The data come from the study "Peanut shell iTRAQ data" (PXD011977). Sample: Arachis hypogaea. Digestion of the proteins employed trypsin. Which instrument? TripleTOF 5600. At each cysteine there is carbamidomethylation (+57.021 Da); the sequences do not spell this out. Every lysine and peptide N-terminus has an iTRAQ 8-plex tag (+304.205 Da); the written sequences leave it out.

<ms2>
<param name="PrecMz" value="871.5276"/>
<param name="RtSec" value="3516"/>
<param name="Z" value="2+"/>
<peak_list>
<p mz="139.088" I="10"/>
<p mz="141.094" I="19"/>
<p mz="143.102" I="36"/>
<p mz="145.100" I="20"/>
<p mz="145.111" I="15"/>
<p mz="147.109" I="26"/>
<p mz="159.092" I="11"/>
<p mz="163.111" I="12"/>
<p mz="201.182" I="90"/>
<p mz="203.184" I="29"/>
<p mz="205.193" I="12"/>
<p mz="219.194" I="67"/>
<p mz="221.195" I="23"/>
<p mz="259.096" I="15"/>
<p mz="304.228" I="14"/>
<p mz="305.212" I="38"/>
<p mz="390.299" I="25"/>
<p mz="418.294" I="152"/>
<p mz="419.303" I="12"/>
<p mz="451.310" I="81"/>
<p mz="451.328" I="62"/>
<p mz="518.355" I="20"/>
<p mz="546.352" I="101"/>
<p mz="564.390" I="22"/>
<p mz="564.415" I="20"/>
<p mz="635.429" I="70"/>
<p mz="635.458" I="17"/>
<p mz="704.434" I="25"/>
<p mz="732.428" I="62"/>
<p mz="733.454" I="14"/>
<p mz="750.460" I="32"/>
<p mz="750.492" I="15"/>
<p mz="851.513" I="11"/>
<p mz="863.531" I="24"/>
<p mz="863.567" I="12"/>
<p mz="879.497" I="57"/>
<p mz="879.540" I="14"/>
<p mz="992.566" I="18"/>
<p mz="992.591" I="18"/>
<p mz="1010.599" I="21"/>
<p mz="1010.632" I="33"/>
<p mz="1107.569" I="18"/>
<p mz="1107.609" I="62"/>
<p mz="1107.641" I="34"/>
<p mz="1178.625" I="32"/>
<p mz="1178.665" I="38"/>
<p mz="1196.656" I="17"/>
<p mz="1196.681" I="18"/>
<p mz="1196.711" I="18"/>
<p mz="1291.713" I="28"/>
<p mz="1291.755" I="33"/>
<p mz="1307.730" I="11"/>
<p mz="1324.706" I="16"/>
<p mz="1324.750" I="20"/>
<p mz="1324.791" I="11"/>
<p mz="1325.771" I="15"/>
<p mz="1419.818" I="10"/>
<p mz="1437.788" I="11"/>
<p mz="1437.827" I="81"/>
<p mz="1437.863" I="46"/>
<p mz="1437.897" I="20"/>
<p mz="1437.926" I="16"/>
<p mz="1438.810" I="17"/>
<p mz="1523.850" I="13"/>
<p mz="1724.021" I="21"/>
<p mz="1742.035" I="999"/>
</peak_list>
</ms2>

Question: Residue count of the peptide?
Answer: A total of 9 residues.

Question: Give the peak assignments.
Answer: y1 +K 451.310; y3 +AI 635.429; y4 +D 750.460; y5 +L 863.567; y6 +F 1010.632; y7 +W 1196.711; y8 +Q 1324.750; b1 +L 418.294; b2 +Q 546.352; b3 +W 732.428; b4 +F 879.497; b5 +L 992.591; b6 +D 1107.609; b7 +A 1178.665; b8 +I 1291.755; y8-17 1307.730; a1 390.299; a2 518.355; a3 704.434; parent 1742.035; imm W 159.092; tag ion 305.212

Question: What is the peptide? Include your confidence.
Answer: LQWFLDAIK - very high

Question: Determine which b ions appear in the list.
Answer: b1, b2, b3, b4, b5, b6, b7 and b8.

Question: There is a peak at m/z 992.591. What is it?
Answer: The ion at m/z 992.591 is b5, corresponding to the first 5 residues (LQWFL), charge 1+.

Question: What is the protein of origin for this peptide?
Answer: diaminopimelate decarboxylase (Ahy_B10g105507, A0A444X8L1), residues 248 to 256 (other genes whose proteins hold it: 2).

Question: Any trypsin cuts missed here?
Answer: Zero missed sites.